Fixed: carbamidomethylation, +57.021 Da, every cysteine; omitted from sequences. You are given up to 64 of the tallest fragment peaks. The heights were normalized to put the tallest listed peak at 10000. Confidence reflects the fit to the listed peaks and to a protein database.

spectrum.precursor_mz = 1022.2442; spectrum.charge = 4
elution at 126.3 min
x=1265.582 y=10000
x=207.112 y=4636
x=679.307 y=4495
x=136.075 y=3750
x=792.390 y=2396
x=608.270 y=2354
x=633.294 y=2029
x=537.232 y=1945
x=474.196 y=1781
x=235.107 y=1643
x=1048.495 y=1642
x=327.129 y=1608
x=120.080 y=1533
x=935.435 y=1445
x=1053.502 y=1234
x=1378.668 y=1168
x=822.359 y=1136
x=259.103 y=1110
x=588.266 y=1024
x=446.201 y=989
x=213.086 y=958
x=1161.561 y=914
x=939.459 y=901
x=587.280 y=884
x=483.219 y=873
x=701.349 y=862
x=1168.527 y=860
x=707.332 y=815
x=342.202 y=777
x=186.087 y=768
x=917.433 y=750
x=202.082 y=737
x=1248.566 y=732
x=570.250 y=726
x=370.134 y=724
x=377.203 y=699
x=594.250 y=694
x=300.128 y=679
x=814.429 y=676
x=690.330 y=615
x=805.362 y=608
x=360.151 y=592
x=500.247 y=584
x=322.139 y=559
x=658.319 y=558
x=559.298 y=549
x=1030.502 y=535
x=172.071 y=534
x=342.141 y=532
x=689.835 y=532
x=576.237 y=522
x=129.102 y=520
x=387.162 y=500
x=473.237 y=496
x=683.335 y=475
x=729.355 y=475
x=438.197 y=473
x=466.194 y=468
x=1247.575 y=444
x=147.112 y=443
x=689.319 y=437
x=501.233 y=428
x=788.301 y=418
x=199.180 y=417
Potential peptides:
#1 AYSGSQIDILIDQGKDDEFLSNGQLLPDNFIAACTEK (confident, 99%)
Chemical formula: C178H277N45O63S | Calculated monoisotopic mass: 4084.9576 Da | Explained intensity: 81% | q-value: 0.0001 | Organism: Mus musculus | Order not fixed by the main ion series: A1-Y2, G4-S5, I9-F19, L20-L25, T35-E36
Matched peaks: 120.08 -> imm(F); 129.10 -> y1-H2O; 136.08 -> imm(Y); 147.11 -> y1; 172.07 -> internal-NG; 186.09 -> internal-QG; 202.08 -> internal-SN; 207.11 -> a2; 213.09 -> internal-PD; 235.11 -> b2; 259.10 -> internal-SNG; 300.13 -> internal-NGQ; 322.14 -> b3; 327.13 -> internal-PDN; 342.20 -> internal-IDI; 360.15 -> internal-SGSQ; 377.20 -> y3; 387.16 -> internal-SNGQ; 438.20 -> a5; 466.19 -> b5; 474.20 -> internal-PDNF; 537.23 -> y4; 576.24 -> b6-H2O; 587.28 -> internal-PDNFI; 594.25 -> b6; 608.27 -> y5; 633.29 -> y11++; 658.32 -> internal-PDNFIA; 679.31 -> y6; 689.32 -> b7-H2O; 689.84 -> y12++; 690.33 -> y12++ iso1; 707.33 -> b7; 792.39 -> y7; 822.36 -> b8; 917.43 -> b9-H2O; 939.46 -> y8; 1048.50 -> b19++; 1053.50 -> y9; 1168.53 -> y10; 1247.58 -> y11-H2O; 1265.58 -> y11; 1378.67 -> y12

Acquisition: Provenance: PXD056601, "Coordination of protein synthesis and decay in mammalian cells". Organism: Mus musculus. Cleaved with trypsin. Instrument: Orbitrap Exploris 480; fragmentation: HCD.